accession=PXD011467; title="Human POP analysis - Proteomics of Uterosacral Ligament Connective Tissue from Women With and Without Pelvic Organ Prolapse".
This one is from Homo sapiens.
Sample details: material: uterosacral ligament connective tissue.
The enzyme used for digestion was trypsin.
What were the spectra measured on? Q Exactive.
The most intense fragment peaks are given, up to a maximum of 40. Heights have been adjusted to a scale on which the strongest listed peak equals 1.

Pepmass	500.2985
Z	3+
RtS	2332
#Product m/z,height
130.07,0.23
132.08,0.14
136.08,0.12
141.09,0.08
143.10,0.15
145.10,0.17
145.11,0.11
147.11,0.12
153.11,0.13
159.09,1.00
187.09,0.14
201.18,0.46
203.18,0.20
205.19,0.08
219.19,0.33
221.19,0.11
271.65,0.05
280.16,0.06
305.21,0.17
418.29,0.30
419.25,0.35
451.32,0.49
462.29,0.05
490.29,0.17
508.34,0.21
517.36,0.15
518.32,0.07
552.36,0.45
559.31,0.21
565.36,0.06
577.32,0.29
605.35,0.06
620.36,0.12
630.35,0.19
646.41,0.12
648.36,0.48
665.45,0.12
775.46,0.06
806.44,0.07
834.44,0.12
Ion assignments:
451.32 → y1
552.36 → y2
665.45 → y3
419.25 → b1
490.29 → b2
462.29 → a2
305.21 → intact tag
Possible peptides:
- (+304.21)-NATNELTK(+304.21)	0.90
Molecular formula: C50[13C]14H111N17[15N]2O21 | Error: +8.3 ppm | Explained intensity: 22% | Bonds covered: 5 of 7 | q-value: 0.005 | Source protein: Centlein (CNTLN, Q9NXG0) | Organism: Homo sapiens | Residues whose order the peaks leave open: T3-E5